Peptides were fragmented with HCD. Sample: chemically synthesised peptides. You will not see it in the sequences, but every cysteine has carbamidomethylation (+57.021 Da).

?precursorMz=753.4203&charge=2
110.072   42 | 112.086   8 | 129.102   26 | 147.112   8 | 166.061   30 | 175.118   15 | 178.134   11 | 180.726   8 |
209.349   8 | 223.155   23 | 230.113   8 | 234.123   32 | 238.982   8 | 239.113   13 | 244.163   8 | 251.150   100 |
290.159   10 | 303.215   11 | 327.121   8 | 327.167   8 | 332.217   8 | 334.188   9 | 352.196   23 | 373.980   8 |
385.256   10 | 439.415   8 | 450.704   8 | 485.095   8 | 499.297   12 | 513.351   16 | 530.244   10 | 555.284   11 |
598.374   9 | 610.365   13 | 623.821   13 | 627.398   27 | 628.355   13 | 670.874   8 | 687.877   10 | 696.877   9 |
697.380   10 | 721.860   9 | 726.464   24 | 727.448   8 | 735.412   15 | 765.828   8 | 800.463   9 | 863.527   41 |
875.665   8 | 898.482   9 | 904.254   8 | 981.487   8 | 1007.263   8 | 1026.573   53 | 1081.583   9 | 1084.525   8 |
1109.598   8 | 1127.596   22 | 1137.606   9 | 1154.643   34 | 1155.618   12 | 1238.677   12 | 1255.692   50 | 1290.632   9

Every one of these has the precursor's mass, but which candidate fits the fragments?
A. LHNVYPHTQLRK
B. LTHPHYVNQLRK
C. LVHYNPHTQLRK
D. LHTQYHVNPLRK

Answer: D

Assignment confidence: 99%
Ions assigned: {"147.112": "y1", "303.215": "y2", "513.351": "y4", "627.398": "y5", "726.464": "y6", "863.527": "y7", "1026.573": "y8", "1154.643": "y9", "1255.692": "y10", "628.355": "y10++", "696.877": "y11++", "251.150": "b2", "352.196": "b3", "129.102": "y1-H2O", "610.365": "y5-NH3", "1137.606": "y9-NH3", "1238.677": "y10-NH3", "687.877": "y11-H2O++", "334.188": "b3-H2O", "223.155": "a2", "230.113": "internal TQ", "239.113": "internal HT", "110.072": "immonium H", "112.086": "immonium R-NH3", "697.380": "y11++ isotope"}